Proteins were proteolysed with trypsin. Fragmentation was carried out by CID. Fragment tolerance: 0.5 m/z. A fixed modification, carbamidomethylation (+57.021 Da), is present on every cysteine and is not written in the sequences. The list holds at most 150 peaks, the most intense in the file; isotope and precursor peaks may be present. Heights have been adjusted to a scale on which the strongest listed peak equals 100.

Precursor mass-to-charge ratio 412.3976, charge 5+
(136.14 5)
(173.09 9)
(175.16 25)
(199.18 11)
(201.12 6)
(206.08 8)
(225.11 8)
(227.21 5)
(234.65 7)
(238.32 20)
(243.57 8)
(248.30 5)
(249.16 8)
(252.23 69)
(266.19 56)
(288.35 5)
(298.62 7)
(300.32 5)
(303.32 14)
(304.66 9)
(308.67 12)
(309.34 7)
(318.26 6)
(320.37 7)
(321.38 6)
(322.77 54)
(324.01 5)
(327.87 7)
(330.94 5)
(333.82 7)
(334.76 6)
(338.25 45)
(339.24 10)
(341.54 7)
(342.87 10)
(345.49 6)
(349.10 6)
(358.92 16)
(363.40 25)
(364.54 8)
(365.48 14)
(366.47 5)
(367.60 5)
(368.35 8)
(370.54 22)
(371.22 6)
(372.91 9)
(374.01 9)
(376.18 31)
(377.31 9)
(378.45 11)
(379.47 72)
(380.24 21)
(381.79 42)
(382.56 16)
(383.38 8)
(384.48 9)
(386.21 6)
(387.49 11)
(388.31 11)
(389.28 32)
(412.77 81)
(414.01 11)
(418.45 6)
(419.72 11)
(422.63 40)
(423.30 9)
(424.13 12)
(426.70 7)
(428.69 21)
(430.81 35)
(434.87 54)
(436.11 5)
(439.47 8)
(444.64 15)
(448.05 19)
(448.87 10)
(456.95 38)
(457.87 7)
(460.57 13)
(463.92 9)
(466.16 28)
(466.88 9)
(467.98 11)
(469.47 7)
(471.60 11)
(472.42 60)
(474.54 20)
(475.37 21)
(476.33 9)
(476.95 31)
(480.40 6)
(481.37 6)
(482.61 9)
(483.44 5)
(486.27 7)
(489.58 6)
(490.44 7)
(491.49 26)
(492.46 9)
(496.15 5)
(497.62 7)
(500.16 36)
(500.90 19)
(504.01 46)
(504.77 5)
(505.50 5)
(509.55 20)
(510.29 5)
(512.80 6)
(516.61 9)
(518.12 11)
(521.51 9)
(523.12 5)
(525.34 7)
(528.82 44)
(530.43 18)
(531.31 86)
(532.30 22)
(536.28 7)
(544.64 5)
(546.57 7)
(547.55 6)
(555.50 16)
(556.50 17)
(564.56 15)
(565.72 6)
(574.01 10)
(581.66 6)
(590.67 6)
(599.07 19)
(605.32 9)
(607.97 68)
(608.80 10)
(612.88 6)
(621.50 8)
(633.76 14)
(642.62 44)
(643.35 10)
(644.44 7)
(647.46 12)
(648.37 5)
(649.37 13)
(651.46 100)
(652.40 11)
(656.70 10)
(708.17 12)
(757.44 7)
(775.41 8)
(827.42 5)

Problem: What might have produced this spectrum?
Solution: HQQHLLSSQSHQGDHYR (99%)

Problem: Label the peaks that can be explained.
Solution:
- y11++, 651.46
- b4+, 531.31
- b6++, 379.47
- y10++, 607.97
- y12+++, 472.42
- b2+, 266.19
- b5++, 322.77
- y11+++, 434.87
- y2+, 338.25
- b11++, 642.62
- b14+++, 528.82
- y8++, 500.16
- y1+, 175.16
- b4+ iso1, 532.30
- y3+, 475.37
- b9++, 530.43
- y9++, 564.56
- y5+, 647.46
- y12++, 708.17
- b10++, 574.01
- y3+ iso1, 476.33
- y6+, 775.41
- y5+ iso1, 648.37
- imm(Y), 136.14

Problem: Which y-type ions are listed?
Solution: y1, y2, y3, y5, y6, y8, y9, y10, y11 and y12.

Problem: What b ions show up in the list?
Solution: b2, b4, b5, b6, b9, b10, b11 and b14.